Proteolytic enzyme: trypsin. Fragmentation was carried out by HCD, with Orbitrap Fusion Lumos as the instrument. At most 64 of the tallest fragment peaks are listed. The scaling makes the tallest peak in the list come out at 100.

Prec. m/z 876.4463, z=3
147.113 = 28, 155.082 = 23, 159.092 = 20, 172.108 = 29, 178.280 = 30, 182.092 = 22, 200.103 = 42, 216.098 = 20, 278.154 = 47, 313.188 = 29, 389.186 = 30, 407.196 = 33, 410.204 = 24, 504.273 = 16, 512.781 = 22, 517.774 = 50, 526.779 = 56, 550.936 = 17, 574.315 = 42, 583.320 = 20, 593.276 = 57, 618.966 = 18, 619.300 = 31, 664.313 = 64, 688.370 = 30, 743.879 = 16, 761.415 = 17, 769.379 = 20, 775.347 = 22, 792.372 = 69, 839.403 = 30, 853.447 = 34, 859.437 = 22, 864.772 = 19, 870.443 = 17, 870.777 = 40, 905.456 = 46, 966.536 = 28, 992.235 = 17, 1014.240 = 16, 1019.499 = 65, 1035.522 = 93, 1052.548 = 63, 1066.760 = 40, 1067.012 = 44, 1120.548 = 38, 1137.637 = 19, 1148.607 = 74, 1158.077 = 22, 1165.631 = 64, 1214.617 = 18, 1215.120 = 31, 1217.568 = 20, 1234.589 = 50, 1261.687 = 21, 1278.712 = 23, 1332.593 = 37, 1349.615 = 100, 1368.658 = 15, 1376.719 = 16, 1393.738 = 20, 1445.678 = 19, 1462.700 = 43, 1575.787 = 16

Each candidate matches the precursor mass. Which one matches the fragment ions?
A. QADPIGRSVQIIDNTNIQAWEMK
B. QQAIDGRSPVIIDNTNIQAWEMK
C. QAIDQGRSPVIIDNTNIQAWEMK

It's C: QAIDQGRSPVIIDNTNIQAWEMK.

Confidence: secure
Peaks accounted for: y1+ = 147.113, W immonium = 159.092, a2+ = 172.108, b2-H2O+ = 182.092, b2+ = 200.103, int(NT) = 216.098, y2+ = 278.154, b3+ = 313.188, y3-H2O+ = 389.186, y3+ = 407.196, b4-H2O+ = 410.204, b10-H2O++ = 517.774, b10++ = 526.779, b11-H2O++ = 574.315, b11++ = 583.320, y4+ = 593.276, y5+ = 664.313, b13-H2O++ = 688.370, y6-NH3+ = 775.347, y6+ = 792.372, b8-NH3+ = 839.403, p-H2O+++ = 870.443, p-NH3+++ = 870.777, y7+ = 905.456, y8+ = 1019.499, b10-NH3+ = 1035.522, b10+ = 1052.548, y9+ = 1120.548, a11+ = 1137.637, b11-NH3+ = 1148.607, y20++ = 1158.077, b11+ = 1165.631, y21++ = 1214.617, y21++ isotope = 1215.120, y10-NH3+ = 1217.568, y10+ = 1234.589, b12-NH3+ = 1261.687, b12+ = 1278.712, y11-NH3+ = 1332.593, y11+ = 1349.615, b13-NH3+ = 1376.719, b13+ = 1393.738, y12-NH3+ = 1445.678, y12+ = 1462.700, y13+ = 1575.787